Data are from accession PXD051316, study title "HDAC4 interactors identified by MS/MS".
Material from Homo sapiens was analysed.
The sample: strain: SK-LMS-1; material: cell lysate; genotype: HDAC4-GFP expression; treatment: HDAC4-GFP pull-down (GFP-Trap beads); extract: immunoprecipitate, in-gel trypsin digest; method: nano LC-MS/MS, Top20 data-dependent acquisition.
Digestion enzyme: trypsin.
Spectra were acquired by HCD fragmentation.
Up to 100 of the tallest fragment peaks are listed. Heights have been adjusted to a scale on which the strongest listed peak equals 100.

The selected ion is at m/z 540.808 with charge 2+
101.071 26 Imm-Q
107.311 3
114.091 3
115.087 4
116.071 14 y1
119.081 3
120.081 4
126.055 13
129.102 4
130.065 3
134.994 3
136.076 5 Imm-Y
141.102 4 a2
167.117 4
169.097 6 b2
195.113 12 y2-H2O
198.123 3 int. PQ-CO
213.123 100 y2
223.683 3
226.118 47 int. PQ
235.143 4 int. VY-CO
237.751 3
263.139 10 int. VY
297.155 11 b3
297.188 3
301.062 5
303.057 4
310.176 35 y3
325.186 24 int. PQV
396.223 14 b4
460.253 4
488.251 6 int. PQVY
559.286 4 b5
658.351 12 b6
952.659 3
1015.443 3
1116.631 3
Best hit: APQVYVLPPP - very strong, 99%
Mods: none | Intensity explained: 82% | Cleavage: one end was not made by the enzyme | Order not fixed by the main ion series: A1-P2